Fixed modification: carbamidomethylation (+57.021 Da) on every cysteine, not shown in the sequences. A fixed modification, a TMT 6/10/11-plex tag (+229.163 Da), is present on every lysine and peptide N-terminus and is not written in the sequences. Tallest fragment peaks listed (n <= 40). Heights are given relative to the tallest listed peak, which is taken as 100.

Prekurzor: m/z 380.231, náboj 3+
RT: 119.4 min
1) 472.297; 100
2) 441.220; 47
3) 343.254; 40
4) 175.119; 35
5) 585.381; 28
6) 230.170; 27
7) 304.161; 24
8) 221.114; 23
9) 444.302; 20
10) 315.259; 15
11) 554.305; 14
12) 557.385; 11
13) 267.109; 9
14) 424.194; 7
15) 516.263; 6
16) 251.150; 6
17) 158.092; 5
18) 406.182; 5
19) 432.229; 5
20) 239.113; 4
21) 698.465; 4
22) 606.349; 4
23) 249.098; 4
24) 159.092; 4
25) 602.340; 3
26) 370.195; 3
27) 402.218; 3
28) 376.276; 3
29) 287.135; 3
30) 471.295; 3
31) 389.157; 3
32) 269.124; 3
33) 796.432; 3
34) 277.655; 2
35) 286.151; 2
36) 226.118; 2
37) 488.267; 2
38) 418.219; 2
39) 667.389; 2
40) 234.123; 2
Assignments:
y1 +R: 175.12
y2 +E: 304.16
y3 +H: 441.22
y3(2+): 221.11
y4 +L: 554.31
y4(2+): 277.66
y5 +L: 667.39
y6 +E: 796.43
b1 +L: 343.25
b2 +E: 472.30
b3 +L: 585.38
b4 +L: 698.47
y1-NH3: 158.09
y2-H2O: 286.15
y2-NH3: 287.14
y3-NH3: 424.19
a1: 315.26
a2: 444.30
a3: 557.39
internal HE-CO: 239.11
internal HE-H2O: 249.10
internal LH: 251.15
internal HE: 267.11
intact tag: 230.17
ID: LELLHER - firm
Mods: only the fixed ones
Chemical formula: C48[13C]4H88N13[15N]O14
Species: Homo sapiens

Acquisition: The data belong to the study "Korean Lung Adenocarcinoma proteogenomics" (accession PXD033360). Species sampled: Homo sapiens. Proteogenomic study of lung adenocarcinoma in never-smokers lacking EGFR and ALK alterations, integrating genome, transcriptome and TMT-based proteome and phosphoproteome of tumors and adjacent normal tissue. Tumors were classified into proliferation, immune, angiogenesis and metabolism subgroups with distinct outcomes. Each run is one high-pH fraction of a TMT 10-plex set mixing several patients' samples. Experimental condition: material: lung tissue; clinical group: never-smoker lung adenocarcinoma without EGFR or ALK alteration; extract: tryptic peptides, high-pH reversed-phase fraction, global proteome; fraction: 20. The protease here was trypsin. How were the spectra acquired? On Q Exactive, using HCD.